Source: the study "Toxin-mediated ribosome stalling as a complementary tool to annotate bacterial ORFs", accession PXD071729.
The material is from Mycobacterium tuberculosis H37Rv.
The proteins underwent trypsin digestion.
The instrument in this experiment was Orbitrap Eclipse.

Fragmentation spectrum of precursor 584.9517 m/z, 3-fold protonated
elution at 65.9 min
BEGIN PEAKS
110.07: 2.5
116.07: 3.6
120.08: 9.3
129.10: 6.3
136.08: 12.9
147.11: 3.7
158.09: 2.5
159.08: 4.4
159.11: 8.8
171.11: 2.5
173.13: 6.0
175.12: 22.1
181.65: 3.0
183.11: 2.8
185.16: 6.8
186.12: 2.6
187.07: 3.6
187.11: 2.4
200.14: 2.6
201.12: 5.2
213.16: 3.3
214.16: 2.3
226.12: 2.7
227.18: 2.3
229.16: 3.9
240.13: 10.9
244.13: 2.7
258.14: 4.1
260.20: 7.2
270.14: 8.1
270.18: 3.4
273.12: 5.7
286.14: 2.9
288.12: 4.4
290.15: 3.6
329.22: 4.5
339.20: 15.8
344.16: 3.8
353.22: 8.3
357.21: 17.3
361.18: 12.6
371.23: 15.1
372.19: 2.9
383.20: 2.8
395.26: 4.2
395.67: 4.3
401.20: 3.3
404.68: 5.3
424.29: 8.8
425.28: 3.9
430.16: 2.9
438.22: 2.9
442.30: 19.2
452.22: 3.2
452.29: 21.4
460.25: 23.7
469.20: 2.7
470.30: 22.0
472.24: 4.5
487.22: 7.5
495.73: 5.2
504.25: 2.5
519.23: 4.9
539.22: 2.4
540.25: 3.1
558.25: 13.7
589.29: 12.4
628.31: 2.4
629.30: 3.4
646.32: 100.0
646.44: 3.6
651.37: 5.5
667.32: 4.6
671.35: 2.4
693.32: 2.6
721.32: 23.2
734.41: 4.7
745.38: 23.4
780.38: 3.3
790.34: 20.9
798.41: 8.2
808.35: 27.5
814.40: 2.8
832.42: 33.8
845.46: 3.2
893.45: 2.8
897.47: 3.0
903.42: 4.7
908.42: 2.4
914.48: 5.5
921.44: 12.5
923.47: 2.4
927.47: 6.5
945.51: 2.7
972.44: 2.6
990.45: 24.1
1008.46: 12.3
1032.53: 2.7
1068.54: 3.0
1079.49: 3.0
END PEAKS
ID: KGDADAYSLSVGEVADR
Assignment confidence: 99%
Alternative assignments: none found
Chemical formula: C73H117N21O29; Calculated monoisotopic mass: 1751.8326 Da; Precursor mass error: +0.4 ppm; Backbone bonds with an ion: 14 of 16; Species: Mycobacterium tuberculosis
Annotation:
- 646.32: y6
- 832.42: y8
- 808.35: b8
- 990.45: b10-H2O
- 460.25: y4
- 745.38: y7
- 721.32: b7
- 175.12: y1
- 790.34: b8-H2O
- 357.21: int LSVG
- 558.25: b6
- 136.08: imm. Y
- 361.18: y3
- 921.44: b9
- 589.29: y5
- 1008.46: b10
- 159.11: int SV-CO
- 487.22: b5
- 173.13: int SL-CO
- 273.12: y2-NH3
- 404.68: b8(2+)
- 201.12: int SL
- 495.73: b10-H2O(2+)
- 903.42: b9-H2O
- 159.08: int DA-CO
- 395.67: b8-H2O(2+)
- 344.16: y3-NH3
- 290.15: y2
- 187.07: int DA
- 629.30: y6-NH3
- 452.22: b9-H2O(2+)
- 540.25: b6-H2O
- 286.14: int VGE
- 372.19: b4
- 183.11: int SL-H2O
- 814.40: y8-H2O
- 244.13: int SVG
- 1032.53: y10
- 945.51: y9
- 226.12: int SVG-H2O
- 469.20: b5-H2O
- 186.12: b2
- 693.32: a7
- 171.11: int VA
- 158.09: y1-NH3
- 187.11: int SV
- 628.31: y6-H2O
Probably mixed in: QIFIYGNSAR (2+, m/z 584.81): y5 504.25, y6 667.32, b8 923.47, y8 927.47